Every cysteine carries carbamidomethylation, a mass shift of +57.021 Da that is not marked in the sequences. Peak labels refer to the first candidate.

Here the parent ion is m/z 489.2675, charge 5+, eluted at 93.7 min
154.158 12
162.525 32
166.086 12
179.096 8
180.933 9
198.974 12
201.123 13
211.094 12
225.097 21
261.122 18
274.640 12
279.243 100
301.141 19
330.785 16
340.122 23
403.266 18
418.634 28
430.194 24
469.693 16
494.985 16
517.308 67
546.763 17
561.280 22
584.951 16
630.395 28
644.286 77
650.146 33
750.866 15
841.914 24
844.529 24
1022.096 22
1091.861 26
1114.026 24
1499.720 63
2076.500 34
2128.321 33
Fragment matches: 403.266 -> y(4); 517.308 -> y(5) +N; 630.395 -> y(6) +I; 844.529 -> y(8) +TI; 225.097 -> b(2) +SH; 340.122 -> b(3) +D; 644.286 -> b(11)²⁺; 1499.720 -> b(13) +VI; 841.914 -> b(15)-NH3²⁺
Putative IDs:
1. SHDPEEAIRHDVIVTIINAGKK, 90%
Formula: C106H176N32O34
Error: -0.6 ppm
Explained intensity: 36%
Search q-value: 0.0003
Measured neutral mass: 2441.301 Da
Residues whose order the peaks leave open: S1-H2, P4-D11, V12-I13, T15-I16, A19-K22

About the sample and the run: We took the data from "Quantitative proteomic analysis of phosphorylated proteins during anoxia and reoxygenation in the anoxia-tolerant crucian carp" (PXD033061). Sample: Carassius carassius. Recorded for this sample: material: brain; extract: phosphopeptides (TiO2 enrichment). Proteins were subjected to digestion with trypsin. These spectra were measured on Q Exactive.